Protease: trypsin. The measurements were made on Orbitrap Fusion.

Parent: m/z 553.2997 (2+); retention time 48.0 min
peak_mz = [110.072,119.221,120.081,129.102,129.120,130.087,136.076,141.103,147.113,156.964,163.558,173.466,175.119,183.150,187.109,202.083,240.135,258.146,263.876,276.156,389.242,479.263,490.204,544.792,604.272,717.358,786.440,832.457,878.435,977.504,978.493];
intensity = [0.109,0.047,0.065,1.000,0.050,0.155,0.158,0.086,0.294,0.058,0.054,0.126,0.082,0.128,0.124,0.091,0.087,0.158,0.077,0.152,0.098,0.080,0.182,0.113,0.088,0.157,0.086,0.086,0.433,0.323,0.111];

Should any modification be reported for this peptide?
Yes - carboxymethylation on C3.

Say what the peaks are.
y1 147.113
y2 276.156
y3 389.242
y7 878.435
y8 977.504
b5 604.272
b6 717.358
y1-H2O 129.102
y1-NH3 130.087
y2-H2O 258.146
precursor-NH3++ 544.792

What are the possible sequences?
{"KVC[+58.0055]TNIIEK": 0.99}